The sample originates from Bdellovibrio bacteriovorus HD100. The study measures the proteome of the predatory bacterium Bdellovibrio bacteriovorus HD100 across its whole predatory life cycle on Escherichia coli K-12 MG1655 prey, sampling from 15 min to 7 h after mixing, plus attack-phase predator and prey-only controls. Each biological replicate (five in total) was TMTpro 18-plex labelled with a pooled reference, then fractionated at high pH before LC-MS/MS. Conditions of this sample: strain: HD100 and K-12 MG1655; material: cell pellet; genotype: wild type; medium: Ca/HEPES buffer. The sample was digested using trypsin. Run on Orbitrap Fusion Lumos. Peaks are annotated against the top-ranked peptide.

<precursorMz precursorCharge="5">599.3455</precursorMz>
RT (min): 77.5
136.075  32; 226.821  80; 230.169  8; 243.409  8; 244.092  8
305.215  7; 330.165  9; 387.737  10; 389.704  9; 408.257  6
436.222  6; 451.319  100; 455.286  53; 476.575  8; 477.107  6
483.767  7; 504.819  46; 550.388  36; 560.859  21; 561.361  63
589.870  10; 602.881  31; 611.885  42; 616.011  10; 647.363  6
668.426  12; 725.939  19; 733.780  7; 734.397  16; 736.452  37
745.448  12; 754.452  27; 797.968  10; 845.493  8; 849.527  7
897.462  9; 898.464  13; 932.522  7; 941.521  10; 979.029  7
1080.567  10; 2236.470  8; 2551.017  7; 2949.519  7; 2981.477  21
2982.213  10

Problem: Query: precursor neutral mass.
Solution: (m/z − 1.00728) × 5 = 2991.691 Da.

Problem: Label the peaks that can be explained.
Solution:
y(1)	451.32
y(2)	550.39
y(4)	736.45
y(5)	849.53
b(3)^2+	455.29
b(4)^2+	504.82
b(5)^2+	561.36
b(6)^2+	611.89
b(7)^2+	668.43
b(8)^2+	725.94
b(9)^2+	754.45
b(10)^2+	797.97
b(13)^2+	941.52
y(11)-H2O^2+	734.40
b(6)-H2O^2+	602.88
b(9)-H2O^2+	745.45
b(13)-H2O^2+	932.52
int TLD	330.17
imm Y	136.08
intact tag	305.22

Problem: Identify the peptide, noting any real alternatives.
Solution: [TMTpro]-K[TMTpro]GDVITLDGSTGEVYLGEVK[TMTpro]
Certainty: very strong, 99%

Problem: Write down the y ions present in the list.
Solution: y1, y2, y4 and y5.

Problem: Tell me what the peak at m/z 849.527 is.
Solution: m/z 849.527 is labelled y(5), which refers to the last 5 residues (LGEVK), charge 1+.

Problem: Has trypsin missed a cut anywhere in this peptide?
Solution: 1 left uncut: after K1.

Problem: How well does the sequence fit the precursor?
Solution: Compared with the calculated m/z (599.3463), the error amounts to -1.3 ppm.